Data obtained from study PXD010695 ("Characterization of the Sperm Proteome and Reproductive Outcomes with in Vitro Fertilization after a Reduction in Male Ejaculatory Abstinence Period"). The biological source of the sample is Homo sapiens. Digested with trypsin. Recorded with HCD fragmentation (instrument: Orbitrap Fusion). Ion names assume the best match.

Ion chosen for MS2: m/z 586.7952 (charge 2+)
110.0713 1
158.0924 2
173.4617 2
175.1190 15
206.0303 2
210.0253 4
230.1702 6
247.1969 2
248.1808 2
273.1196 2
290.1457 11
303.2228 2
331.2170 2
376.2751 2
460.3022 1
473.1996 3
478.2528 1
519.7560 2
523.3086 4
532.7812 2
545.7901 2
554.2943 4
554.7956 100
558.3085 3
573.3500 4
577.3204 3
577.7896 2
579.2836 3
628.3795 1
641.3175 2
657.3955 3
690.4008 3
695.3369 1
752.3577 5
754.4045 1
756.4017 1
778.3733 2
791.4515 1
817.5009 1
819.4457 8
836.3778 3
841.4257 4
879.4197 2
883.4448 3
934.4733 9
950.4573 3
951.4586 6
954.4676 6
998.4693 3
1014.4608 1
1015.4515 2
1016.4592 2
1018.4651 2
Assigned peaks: 554.7956 parent-CH4SO 2+ | 175.1190 y1 | 290.1457 y2 | 934.4733 b6-CH4SO | 819.4457 b5-CH4SO | 230.1702 whole tag | 690.4008 b4-CH4SO | 577.3204 b3-CH4SO | 998.4693 b6 | 883.4448 b5 | 303.2228 a1 | 641.3175 b3 | 331.2170 b1 | 273.1196 y2-NH3 | 577.7896 parent-H2O 2+ | 778.3733 y6-CH4SO | 158.0924 y1-NH3 | 754.4045 b4 | 695.3369 y5 | 478.2528 b2
Best hit: (+229.16)-TM(+15.99)YLEDR, probability 99%
Molecular formula: C47[13C]4H82N11[15N]O17S
Monoisotopic mass: 1171.5746 Da
Mass error: +1.1 ppm
Explained intensity: 68%
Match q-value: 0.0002